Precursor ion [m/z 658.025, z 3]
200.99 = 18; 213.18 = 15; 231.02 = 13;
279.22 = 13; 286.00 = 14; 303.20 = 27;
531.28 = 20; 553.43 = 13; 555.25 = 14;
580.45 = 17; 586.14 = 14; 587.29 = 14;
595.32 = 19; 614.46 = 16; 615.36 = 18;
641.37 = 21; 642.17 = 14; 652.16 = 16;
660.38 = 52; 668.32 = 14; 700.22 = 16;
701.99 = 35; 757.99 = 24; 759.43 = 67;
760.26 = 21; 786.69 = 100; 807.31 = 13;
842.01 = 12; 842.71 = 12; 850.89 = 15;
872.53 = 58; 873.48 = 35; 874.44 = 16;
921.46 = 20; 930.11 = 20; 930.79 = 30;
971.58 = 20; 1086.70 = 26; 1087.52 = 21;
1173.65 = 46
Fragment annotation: {"303.20": "y2", "531.28": "y4", "660.38": "y5", "759.43": "y6", "872.53": "y7", "971.58": "y8", "1086.70": "y9", "1173.65": "y10", "757.99": "y13²⁺", "786.69": "y14²⁺", "850.89": "y15²⁺", "930.11": "y17²⁺", "842.01": "y15-H2O²⁺", "668.32": "b7-H2O", "921.46": "y17-NH3²⁺ or y17-H2O²⁺", "652.16": "precursor-H2O³⁺", "760.26": "y6 isotope", "873.48": "y7 isotope", "1087.52": "y9 isotope"}
Rank 1: LGTEGLDLSDVLVEVEKR
Estimated confidence: 0.99
Modified residues: none | Molecular formula: C85H146N22O31 | Theoretical neutral mass: 1971.0524 Da | Share of listed intensity explained: 63% | Observed mass: 1971.053 Da

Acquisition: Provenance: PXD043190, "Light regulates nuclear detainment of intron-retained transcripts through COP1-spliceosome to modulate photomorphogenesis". Source species: Arabidopsis thaliana. Sample details: genotype: DCS6 overexpression (YFP tag); treatment: immunoprecipitation bait DCS6 (YFP tag). For digestion, trypsin was used. MS instrument: Orbitrap Fusion | fragmentation: HCD. Fragments were measured at unit resolution, so match them within 0.5 m/z.